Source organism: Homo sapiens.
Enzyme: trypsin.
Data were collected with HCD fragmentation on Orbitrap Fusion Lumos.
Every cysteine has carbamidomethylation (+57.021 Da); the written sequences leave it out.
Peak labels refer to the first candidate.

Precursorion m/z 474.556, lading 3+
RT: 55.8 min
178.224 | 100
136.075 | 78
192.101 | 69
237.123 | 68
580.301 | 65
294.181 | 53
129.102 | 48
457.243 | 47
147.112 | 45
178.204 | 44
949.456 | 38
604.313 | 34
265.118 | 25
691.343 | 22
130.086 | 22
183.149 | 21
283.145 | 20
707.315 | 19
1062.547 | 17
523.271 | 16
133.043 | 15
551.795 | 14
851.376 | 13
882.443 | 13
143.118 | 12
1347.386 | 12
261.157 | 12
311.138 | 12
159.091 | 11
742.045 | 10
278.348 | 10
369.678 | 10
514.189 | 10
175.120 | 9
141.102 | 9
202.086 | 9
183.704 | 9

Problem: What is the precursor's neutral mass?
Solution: (m/z − 1.00728) × 3 = 1420.646 Da.

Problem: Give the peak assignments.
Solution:
147.11 → y_1
294.18 → y_2
604.31 → y_4
691.34 → y_5
851.38 → y_6
457.24 → b_3
129.10 → y_1-H2O
130.09 → y_1-NH3
133.04 → C(cam) immonium
136.08 → Y immonium

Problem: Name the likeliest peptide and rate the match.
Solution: DK[GG]VNCSFYFK
How sure: 0.99